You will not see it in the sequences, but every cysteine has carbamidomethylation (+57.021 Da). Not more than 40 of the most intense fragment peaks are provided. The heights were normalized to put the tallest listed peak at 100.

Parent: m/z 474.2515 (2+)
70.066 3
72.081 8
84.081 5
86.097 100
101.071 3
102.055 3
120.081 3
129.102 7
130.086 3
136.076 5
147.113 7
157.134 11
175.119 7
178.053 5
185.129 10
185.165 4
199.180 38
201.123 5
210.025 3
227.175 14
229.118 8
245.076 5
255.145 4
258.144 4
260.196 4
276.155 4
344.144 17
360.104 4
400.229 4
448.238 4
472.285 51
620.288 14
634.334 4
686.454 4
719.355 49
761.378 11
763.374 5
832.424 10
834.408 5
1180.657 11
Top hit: IAEYAPGAR
Est. probability: 0.99
Modified residues: none | Calculated monoisotopic mass: 946.4872 Da | Matched intensity: 34% | Backbone bonds with an ion: 5 of 8 | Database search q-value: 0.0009 | Measured neutral mass: 946.488 Da | Order not shown by the fragments: Y4-A5, P6-A8
Matched peaks:
86.097	Imm-L/I
157.134	a2
185.129	b2
175.119	y1
763.374	y7
834.408	y8
136.076	Imm-Y
634.334	y6
400.229	y4
70.066	Imm-P
102.055	Imm-E

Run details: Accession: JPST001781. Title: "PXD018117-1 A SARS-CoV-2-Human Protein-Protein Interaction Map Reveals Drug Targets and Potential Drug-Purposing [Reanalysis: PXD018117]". Protease: trypsin. What were the spectra measured on? Q Exactive Plus.